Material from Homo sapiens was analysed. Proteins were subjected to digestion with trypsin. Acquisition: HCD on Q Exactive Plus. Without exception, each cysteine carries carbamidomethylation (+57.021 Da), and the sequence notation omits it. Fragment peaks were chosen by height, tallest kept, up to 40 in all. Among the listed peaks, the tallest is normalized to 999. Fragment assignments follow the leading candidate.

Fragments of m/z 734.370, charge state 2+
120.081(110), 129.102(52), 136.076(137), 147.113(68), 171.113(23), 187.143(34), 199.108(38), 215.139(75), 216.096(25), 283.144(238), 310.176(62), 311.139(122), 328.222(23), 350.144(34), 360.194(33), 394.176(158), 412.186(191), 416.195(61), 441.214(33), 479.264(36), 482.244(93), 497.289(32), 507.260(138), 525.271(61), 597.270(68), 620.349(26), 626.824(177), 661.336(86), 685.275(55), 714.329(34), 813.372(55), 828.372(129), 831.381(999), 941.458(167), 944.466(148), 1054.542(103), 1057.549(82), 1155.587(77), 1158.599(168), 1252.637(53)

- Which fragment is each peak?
  - y1-H2O, 129.102
- imm. Y, 136.076
- y1, 147.113
- b3, 216.096
- y2, 310.176
- TLL internal, 328.222
- y3, 441.214
- y10²⁺, 626.824
- y11-H2O²⁺, 661.336
- y5, 714.329
- y6, 828.372
- y7, 941.458
- y8, 1054.542
- y9, 1155.587
- y10, 1252.637

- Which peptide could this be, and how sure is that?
  - AGSPTLLNCLMYK (confidence 99%)